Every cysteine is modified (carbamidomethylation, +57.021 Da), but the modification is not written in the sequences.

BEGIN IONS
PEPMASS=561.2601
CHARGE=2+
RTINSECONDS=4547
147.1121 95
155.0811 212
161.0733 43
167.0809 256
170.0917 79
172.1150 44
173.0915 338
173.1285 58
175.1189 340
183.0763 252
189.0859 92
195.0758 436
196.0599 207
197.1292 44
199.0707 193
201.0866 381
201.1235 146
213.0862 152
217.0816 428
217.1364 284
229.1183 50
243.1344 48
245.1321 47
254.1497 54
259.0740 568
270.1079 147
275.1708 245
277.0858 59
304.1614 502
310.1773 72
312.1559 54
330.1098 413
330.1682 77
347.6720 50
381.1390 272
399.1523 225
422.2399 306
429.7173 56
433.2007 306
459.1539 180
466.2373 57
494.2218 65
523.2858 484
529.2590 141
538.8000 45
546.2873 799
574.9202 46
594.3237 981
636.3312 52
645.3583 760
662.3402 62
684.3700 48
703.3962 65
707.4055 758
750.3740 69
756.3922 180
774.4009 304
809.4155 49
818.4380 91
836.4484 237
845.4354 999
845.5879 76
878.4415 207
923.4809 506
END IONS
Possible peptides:
1. EM(+15.99)AEVLEER | 0.99
Modifications: oxidation on M2; Error: -1.2 ppm; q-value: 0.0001; Protein: Methyl-accepting chemotaxis protein (mcpA, Q6URH8); Organism: Bdellovibrio bacteriovorus; Precursor neutral mass: 1120.506 Da; Order not fixed by the main ion series: E1-M2
Peak labels:
- y1, 175.1189
- y2, 304.1614
- y3, 433.2007
- y4, 546.2873
- y5, 645.3583
- y6, 774.4009
- y7, 845.4354
- b2, 277.0858
- y4-NH3, 529.2590
- y6-H2O, 756.3922
- b2-CH4SO, 213.0862
- b2-H2O, 259.0740
- b3-H2O, 330.1098
- b4-H2O, 459.1539

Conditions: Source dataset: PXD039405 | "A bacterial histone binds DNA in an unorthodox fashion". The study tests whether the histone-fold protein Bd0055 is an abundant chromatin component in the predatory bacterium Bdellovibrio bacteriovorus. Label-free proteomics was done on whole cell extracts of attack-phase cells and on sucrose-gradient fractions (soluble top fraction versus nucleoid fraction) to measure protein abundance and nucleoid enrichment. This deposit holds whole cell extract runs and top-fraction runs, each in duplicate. The sample: organism: Bdellovibrio bacteriovorus; material: cells; extract: whole cell extract; method: Q Exactive, HCD, 120 min gradient. For digestion, trypsin was used. Fragment ions were generated by HCD.